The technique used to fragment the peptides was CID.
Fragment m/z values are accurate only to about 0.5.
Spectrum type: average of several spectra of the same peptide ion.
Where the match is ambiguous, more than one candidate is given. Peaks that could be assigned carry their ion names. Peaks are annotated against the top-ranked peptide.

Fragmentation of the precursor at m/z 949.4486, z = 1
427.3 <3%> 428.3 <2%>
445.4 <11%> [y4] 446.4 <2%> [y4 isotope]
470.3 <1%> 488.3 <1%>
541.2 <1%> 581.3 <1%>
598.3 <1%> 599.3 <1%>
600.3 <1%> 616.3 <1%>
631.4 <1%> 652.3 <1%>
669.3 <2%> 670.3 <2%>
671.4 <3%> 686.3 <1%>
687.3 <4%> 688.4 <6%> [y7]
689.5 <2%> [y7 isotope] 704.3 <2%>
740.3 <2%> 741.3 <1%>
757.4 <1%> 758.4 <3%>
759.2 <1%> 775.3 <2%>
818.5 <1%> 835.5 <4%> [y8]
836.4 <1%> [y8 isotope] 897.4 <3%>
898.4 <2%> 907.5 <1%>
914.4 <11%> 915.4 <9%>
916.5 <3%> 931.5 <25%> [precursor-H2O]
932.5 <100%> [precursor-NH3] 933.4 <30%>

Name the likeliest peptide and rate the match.
  NFGGEQAAR [near certain]

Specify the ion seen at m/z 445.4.
The ion observed at m/z 445.4 is y4. It represents the last 4 residues (QAAR), charge 1+.

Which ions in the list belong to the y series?
y4, y7 and y8.